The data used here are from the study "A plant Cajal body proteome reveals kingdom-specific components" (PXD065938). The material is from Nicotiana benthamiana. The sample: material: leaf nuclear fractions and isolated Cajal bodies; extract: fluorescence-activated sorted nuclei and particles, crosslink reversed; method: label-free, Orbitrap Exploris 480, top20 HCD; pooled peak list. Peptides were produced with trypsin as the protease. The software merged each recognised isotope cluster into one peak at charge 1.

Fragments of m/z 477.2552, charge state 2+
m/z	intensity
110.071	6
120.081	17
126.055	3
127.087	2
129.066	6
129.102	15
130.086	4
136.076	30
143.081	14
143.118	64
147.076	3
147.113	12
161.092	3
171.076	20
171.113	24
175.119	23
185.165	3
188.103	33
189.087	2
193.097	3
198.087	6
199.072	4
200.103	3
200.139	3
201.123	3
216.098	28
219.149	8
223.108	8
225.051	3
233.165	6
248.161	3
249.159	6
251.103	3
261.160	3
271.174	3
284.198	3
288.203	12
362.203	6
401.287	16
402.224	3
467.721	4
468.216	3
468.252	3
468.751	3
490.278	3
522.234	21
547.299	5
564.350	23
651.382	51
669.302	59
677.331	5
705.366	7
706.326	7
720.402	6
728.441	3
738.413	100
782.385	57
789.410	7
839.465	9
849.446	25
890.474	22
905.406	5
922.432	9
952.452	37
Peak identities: [(175.12, "y(1)"), (288.20, "y(2)"), (401.29, "y(3)"), (564.35, "y(4)"), (651.38, "y(5)"), (738.41, "y(6)"), (839.47, "y(7)"), (216.10, "b(2)"), (271.17, "y(2)-NH3"), (720.40, "y(6)-H2O"), (198.09, "b(2)-H2O"), (199.07, "b(2)-NH3"), (188.10, "a(2)"), (468.25, "prec-H2O^2+"), (136.08, "immonium Y"), (468.75, "prec-H2O^2+ iso1")]
Ranked matches:
1) NTSSYIIR (prob. 0.99)
Modifications: none; Calculated mass: 952.4978 Da; Explained intensity: 39%; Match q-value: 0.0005; Observed mass: 952.496 Da